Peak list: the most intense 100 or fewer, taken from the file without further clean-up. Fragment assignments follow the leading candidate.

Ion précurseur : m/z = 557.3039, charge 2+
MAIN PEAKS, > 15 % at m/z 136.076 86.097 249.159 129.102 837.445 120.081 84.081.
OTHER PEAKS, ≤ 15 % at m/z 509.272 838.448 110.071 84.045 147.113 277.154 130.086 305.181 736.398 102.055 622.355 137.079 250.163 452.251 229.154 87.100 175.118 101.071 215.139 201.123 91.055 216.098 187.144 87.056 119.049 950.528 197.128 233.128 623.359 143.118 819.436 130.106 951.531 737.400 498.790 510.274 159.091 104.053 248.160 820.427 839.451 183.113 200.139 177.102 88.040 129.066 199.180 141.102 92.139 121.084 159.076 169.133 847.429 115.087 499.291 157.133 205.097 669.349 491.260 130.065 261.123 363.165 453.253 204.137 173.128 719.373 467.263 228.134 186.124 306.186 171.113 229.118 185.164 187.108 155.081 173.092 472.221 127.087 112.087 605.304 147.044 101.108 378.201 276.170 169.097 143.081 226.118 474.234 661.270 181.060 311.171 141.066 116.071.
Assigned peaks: imm Y (136.076); imm L/I (86.097); a2+ (249.159); y1-H2O+ (129.102); y8+ (837.445); imm F (120.081); imm K-NH3 (84.081); y5+ (509.272); y8+ iso1 (838.448); y1+ (147.113); b2+ (277.154); y1-NH3+ (130.086); y3+ (305.181); y7+ (736.398); y6+ (622.355); imm Y iso1 (137.079); a2+ iso1 (250.163); y4+ (452.251); imm L/I iso1 (87.100); int(LT) (215.139); int(TN) (216.098); int(LT-CO) (187.144); imm N (87.056); y9+ (950.528); int(LT-H2O) (197.128); y6+ iso1 (623.359); int(LG-CO) (143.118); y8-H2O+ (819.436); y1-H2O+ iso1 (130.106); y9+ iso1 (951.531); y7+ iso1 (737.400); y5+ iso1 (510.274); y2+ (248.160); y8-NH3+ (820.427); y8+ iso2 (839.451); int(NL-CO) (200.139); int(GF-CO) (177.102); imm F iso1 (121.084); int(GT) (159.076); int(GF) (205.097); y5-H2O+ (491.260); int(GFGT) (363.165); y4+ iso1 (453.253); y7-NH3+ (719.373); int(NL) (228.134); y3+ iso1 (306.186); int(LG) (171.113); imm K (101.108); b3+ (378.201); b4-H2O+ (474.234); int(GT-H2O) (141.066)
Hits:
- YLTNLGFGTK - high, 99%
Mods: none; Formula: C52H80N12O15; Calculated mass: 1112.5866 Da; Explained intensity: 81%; Stretches of unproven order: none

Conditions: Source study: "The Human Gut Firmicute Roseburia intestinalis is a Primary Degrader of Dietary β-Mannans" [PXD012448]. Taxonomy: Roseburia intestinalis L1-82. Sample details: strain: L1-82; genome: PRJNA30005; medium: YCFA with 0.5% glucose; time: mid-exponential phase. Protease for the digest: trypsin. Fragmentation: HCD; instrument: Q Exactive.